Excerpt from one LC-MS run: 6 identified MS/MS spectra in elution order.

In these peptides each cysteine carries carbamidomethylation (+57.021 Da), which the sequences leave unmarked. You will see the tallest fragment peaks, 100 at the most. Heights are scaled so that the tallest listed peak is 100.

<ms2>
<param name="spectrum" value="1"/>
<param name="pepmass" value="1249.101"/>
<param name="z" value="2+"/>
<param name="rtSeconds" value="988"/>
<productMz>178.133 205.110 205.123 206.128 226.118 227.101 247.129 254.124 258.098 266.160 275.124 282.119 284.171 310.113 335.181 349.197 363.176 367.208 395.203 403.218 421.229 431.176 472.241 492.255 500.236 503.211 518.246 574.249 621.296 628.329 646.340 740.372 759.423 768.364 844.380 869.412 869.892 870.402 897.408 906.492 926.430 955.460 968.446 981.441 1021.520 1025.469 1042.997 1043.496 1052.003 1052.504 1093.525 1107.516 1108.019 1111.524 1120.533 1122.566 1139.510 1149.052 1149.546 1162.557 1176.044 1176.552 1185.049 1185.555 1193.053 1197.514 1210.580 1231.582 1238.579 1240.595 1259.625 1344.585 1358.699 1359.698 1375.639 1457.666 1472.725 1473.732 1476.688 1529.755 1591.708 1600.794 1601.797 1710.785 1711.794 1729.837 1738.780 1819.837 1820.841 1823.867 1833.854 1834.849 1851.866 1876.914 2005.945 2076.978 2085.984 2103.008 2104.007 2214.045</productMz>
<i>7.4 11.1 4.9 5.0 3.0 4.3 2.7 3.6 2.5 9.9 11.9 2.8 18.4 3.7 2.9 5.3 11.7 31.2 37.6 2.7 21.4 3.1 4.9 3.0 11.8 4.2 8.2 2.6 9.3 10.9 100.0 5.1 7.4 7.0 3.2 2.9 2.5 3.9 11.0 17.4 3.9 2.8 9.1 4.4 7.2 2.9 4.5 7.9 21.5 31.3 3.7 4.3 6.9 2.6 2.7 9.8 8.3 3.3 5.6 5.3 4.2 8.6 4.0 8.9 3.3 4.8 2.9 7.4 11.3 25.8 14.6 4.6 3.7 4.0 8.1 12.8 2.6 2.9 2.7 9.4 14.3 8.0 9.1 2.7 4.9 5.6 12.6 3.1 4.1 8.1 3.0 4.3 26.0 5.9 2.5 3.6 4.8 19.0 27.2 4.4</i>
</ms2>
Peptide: LSGHPEFEAGNVHTDFIPQHHK (very strong)
Fragment ions: 226.118 = int(PQ), 227.101 = int(PE), 247.129 = int(HH-CO), 266.160 = y(2)-H2O, 275.124 = int(HH), 282.119 = int(SGH), 284.171 = y(2), 363.176 = int(PQH), 367.208 = a(4), 395.203 = b(4), 403.218 = y(3)-H2O, 421.229 = y(3), 492.255 = b(5), 500.236 = int(PQHH), 503.211 = int(PEFE), 574.249 = int(PEFEA), 621.296 = b(6), 646.340 = y(5), 740.372 = a(7), 759.423 = y(6), 768.364 = b(7), 869.412 = a(8), 869.892 = b(16)++, 897.408 = b(8), 906.492 = y(7), 926.430 = b(17)++, 968.446 = b(9), 1021.520 = y(8), 1025.469 = b(10), 1042.997 = y(18)-H2O++, 1043.496 = y(18)-NH3++, 1052.003 = y(18)++, 1052.504 = y(18)++ isotope, 1107.516 = b(20)++, 1108.019 = b(20)++ isotope, 1111.524 = y(19)-H2O++, 1120.533 = y(19)++, 1122.566 = y(9), 1139.510 = b(11), 1149.052 = y(20)++, 1149.546 = y(20)++ isotope, 1176.044 = b(21)++, 1176.552 = b(21)++ isotope, 1210.580 = a(12), 1238.579 = b(12), 1240.595 = p-NH3++, 1259.625 = y(10), 1358.699 = y(11), 1359.698 = y(11) isotope, 1375.639 = b(13), 1472.725 = y(12), 1473.732 = y(12) isotope, 1476.688 = b(14), 1529.755 = y(13), 1591.708 = b(15), 1600.794 = y(14), 1601.797 = y(14) isotope, 1710.785 = a(16), 1711.794 = a(16) isotope, 1729.837 = y(15), 1738.780 = b(16), 1823.867 = a(17), 1833.854 = b(17)-H2O, 1834.849 = b(17)-NH3, 1851.866 = b(17), 1876.914 = y(16), 2005.945 = y(17), 2076.978 = b(19), 2085.984 = y(18)-NH3, 2103.008 = y(18), 2104.007 = y(18) isotope, 2214.045 = b(20)

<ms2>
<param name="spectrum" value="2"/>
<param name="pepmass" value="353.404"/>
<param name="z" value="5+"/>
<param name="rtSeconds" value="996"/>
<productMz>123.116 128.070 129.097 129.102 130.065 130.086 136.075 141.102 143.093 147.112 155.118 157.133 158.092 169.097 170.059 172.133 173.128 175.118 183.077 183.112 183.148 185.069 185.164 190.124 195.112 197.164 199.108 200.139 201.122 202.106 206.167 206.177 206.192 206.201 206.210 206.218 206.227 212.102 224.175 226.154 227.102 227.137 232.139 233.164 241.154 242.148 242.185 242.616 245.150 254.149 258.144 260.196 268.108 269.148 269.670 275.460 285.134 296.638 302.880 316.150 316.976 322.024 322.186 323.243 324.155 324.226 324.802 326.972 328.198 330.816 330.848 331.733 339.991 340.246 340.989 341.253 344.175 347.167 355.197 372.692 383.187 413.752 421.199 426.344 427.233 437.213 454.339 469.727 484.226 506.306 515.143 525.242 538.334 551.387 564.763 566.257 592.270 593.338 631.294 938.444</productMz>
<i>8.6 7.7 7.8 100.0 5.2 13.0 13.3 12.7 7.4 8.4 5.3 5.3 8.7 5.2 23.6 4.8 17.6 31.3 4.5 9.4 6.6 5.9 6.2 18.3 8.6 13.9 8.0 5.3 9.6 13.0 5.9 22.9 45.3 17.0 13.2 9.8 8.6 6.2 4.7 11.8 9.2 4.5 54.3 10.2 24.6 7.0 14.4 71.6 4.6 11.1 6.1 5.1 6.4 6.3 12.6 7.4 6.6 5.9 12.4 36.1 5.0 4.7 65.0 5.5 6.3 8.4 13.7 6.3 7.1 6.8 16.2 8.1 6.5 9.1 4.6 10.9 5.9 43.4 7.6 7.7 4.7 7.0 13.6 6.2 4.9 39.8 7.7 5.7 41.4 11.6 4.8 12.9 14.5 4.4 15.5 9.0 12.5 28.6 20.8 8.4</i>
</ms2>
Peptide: KIVIKPEPNLFHDGR (very strong)
Fragment ions: 158.092 = y(1)-NH3, 175.118 = y(1), 224.175 = b(2)-H2O, 232.139 = y(2), 242.185 = b(2), 242.616 = y(4)++, 316.150 = y(5)++, 323.243 = b(3)-H2O, 324.155 = int(PEP), 324.226 = b(3)-NH3, 331.733 = b(6)-NH3++, 340.246 = b(6)++, 341.253 = b(3), 347.167 = y(3), 355.197 = int(KPE), 372.692 = y(6)++, 421.199 = y(7)-NH3++, 426.344 = a(4), 454.339 = b(4), 469.727 = y(8)-NH3++, 484.226 = y(4), 631.294 = y(5), 938.444 = y(8)-NH3

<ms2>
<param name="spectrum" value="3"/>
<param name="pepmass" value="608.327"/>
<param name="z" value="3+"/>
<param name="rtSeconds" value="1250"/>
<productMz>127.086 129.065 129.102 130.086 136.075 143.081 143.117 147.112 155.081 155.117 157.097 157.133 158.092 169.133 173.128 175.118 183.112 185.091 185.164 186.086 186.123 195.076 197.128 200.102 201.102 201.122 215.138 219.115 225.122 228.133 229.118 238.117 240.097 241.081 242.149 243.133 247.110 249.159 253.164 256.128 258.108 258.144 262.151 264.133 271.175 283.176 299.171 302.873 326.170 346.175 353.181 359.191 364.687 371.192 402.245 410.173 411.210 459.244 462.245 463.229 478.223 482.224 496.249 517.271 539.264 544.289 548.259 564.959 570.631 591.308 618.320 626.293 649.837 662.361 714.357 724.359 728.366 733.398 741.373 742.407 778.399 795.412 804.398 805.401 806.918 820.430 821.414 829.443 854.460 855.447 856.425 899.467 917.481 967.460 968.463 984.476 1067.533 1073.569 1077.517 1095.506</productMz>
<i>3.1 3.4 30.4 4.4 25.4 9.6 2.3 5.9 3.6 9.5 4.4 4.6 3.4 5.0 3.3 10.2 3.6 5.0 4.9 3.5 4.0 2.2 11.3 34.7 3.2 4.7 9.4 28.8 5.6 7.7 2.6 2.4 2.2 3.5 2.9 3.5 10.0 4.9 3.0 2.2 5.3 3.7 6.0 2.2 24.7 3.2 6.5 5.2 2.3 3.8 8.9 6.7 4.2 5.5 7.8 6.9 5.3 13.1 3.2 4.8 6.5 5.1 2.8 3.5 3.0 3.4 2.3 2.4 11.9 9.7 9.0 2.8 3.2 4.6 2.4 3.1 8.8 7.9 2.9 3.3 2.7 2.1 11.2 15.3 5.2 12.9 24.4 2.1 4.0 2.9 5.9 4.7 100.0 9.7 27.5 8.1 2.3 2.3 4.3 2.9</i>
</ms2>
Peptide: IPGKETDLLQHLSESR (strong)
Fragment ions: 158.092 = y(1)-NH3, 175.118 = y(1), 262.151 = y(2), 364.687 = y(6)++, 371.192 = b(7)++, 478.223 = y(4), 570.631 = y(15)+++, 591.308 = y(5), 649.837 = y(11)++, 714.357 = y(12)++, 728.366 = y(6), 741.373 = b(7), 778.399 = y(13)++, 806.918 = y(14)++, 854.460 = b(8), 855.447 = y(15)++, 856.425 = y(7)

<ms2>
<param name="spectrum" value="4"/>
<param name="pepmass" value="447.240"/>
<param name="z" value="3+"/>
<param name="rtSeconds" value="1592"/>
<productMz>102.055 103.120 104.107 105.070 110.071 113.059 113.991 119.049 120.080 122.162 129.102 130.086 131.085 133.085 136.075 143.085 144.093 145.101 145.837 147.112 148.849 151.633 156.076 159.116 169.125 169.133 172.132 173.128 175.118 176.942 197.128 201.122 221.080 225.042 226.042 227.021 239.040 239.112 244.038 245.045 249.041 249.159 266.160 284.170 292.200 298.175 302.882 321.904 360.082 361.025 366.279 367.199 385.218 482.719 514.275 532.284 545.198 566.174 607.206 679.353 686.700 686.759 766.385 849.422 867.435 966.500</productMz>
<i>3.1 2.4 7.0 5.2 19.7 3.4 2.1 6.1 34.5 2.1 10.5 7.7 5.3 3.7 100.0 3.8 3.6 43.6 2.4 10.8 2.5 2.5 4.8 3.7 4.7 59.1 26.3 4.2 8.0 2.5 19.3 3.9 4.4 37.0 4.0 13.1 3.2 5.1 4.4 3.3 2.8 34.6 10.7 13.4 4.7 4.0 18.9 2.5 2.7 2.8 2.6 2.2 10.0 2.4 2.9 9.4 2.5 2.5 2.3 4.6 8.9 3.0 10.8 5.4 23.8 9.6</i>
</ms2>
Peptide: LYPVTSFFTHK (very strong)
Fragment ions: 110.071 = immonium H, 120.080 = immonium F, 129.102 = y(1)-H2O, 130.086 = y(1)-NH3, 136.075 = immonium Y, 147.112 = y(1), 169.133 = int(PV-CO), 173.128 = int(VT-CO), 197.128 = int(PV), 201.122 = int(VT), 239.112 = int(TH), 249.159 = a(2), 266.160 = y(2)-H2O, 284.170 = y(2), 298.175 = int(PVT), 385.218 = y(3), 514.275 = y(4)-H2O, 532.284 = y(4), 679.353 = y(5), 766.385 = y(6), 849.422 = y(7)-H2O, 867.435 = y(7), 966.500 = y(8)

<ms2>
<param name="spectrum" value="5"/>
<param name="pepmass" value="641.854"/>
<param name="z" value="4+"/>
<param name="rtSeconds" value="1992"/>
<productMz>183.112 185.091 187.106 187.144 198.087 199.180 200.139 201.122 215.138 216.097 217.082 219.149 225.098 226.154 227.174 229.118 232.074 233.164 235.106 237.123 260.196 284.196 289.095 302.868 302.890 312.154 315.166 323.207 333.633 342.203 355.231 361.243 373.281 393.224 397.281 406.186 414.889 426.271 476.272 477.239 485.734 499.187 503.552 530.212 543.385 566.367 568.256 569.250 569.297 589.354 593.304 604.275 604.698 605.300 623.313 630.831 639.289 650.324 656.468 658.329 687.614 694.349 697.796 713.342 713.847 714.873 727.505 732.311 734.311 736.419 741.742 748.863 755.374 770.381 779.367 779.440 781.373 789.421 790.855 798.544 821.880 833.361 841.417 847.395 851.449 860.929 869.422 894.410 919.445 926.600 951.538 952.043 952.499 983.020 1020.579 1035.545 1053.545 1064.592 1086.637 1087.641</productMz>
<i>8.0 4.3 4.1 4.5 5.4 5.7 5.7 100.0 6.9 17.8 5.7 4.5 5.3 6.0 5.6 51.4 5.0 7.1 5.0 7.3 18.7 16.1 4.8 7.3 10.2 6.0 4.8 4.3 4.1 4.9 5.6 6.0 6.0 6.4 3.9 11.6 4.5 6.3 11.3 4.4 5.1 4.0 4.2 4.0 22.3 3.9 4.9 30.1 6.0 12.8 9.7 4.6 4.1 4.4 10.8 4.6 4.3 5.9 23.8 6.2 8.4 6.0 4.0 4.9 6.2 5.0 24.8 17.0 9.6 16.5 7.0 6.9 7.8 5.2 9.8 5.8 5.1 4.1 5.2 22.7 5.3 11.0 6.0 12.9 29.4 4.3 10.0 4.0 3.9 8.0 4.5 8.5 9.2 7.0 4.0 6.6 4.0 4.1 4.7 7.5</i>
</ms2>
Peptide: DLLPSHSTIAKESVCQAALGLILK (very strong)
Fragment ions: 187.144 = y(3)++, 201.122 = a(2), 229.118 = b(2), 260.196 = y(2), 284.196 = int(LGL), 342.203 = b(3), 355.231 = int(ALGL), 373.281 = y(3), 397.281 = int(LGLI), 543.385 = y(5), 623.313 = int(PSHSTI), 656.468 = y(6), 727.505 = y(7), 741.742 = y(21)+++, 779.440 = y(22)+++, 798.544 = y(8), 926.600 = y(9), 951.538 = y(18)++, 952.043 = y(18)++ isotope, 1035.545 = b(10), 1086.637 = y(10)

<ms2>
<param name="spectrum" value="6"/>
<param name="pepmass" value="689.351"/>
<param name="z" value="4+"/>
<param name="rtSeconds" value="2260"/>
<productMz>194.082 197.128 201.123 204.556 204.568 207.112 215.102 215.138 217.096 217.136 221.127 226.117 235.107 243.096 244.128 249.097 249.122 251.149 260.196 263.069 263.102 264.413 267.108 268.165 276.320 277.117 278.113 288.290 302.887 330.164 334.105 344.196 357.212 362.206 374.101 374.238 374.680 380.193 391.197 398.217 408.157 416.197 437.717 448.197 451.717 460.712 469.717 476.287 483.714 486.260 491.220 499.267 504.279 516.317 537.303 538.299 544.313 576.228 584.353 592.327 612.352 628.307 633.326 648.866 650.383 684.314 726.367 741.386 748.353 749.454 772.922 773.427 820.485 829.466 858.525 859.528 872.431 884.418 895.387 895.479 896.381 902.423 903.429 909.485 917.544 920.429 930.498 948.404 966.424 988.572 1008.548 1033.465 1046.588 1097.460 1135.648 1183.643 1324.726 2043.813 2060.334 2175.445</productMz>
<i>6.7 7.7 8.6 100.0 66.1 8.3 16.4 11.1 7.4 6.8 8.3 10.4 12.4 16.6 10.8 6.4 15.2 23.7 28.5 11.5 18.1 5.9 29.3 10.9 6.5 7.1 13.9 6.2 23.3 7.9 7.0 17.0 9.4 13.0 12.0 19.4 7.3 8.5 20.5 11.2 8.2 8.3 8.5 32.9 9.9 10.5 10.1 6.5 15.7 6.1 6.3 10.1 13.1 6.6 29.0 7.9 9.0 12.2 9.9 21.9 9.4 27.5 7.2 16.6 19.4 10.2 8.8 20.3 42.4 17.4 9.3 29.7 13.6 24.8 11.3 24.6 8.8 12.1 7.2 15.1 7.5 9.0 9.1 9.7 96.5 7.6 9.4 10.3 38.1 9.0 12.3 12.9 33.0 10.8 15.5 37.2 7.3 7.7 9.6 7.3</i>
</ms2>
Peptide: FDKIEDM[+15.9949]AMLTFLHEPAVLYNLK (very strong)
Fragment ions: 197.128 = int(LT-H2O), 215.138 = int(LT), 221.127 = int(TF-CO), 235.107 = a(2), 244.128 = b(4)-NH3++, 249.097 = int(HE-H2O), 249.122 = int(TF), 251.149 = int(LH), 260.196 = y(2), 263.069 = int(DM[+15.9949]), 263.102 = b(2), 267.108 = int(HE), 268.165 = int(PAV), 278.113 = int(YN), 334.105 = int(DM[+15.9949]A), 344.196 = int(LTF-H2O), 357.212 = y(3)-NH3, 362.206 = int(LTF), 374.238 = y(3), 374.680 = b(6)++, 380.193 = int(LHE), 391.197 = b(3), 398.217 = int(FLH), 448.197 = b(7)++, 476.287 = a(4), 483.714 = b(8)++, 499.267 = int(TFLH), 504.279 = b(4), 537.303 = y(4), 544.313 = int(PAVLY), 592.327 = y(10)++, 633.326 = b(5), 648.866 = y(11)++, 650.383 = y(5), 748.353 = b(6), 749.454 = y(6), 772.922 = y(13)++, 820.485 = y(7), 829.466 = y(14)++, 895.387 = b(7), 902.423 = b(8)-CH4SO, 903.429 = b(8)-CH4SO isotope, 917.544 = y(8), 930.498 = y(16)++, 948.404 = b(8)-H2O, 966.424 = b(8), 1033.465 = b(9)-CH4SO, 1046.588 = y(9), 1097.460 = b(9), 1183.643 = y(10)

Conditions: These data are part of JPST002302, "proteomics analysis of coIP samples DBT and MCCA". The biological source of the sample is Mus musculus. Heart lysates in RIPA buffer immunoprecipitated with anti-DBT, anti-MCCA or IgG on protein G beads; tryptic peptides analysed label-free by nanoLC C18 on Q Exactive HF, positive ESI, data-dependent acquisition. Sample details: genotype: wild type; treatment: anti-MCCA antibody pull-down. Cleavage enzyme: trypsin. Fragmented by HCD.